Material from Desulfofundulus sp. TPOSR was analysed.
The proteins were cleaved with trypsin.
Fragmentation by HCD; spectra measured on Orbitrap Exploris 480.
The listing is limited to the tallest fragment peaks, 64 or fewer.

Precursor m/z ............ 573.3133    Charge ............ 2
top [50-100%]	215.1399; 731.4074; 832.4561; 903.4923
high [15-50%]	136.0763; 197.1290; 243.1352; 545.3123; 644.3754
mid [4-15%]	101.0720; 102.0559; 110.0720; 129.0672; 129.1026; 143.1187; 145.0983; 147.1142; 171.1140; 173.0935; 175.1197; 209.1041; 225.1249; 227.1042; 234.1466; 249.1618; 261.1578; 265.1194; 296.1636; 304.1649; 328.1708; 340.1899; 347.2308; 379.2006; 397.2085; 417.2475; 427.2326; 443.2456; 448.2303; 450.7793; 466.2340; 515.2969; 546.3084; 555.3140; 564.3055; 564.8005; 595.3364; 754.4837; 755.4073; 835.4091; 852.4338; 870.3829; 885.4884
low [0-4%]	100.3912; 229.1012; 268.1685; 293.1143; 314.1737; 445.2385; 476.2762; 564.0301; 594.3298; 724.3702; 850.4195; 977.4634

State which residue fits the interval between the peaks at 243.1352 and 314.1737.
The two peaks differ by 71.0385; this matches alanine (A), residue mass 71.0371.

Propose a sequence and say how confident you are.
EIATSVQIER
How sure: confident

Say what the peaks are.
175.1197	y1
304.1649	y2
417.2475	y3
545.3123	y4
644.3754	y5
731.4074	y6
832.4561	y7
903.4923	y8
243.1352	b2
314.1737	b3
885.4884	y8-H2O
443.2456	y8-H2O²⁺
225.1249	b2-H2O
296.1636	b3-H2O
397.2085	b4-H2O
102.0559	a1
215.1399	a2
564.3055	prec-H2O²⁺
564.8005	prec-NH3²⁺
145.0983	internal-AT-CO
173.0935	internal-AT
101.0720	imm Q

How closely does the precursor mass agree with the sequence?
Using the theoretical m/z of 573.3117, one obtains an error of +2.8 ppm.

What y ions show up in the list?
y1, y2, y3, y4, y5, y6, y7 and y8.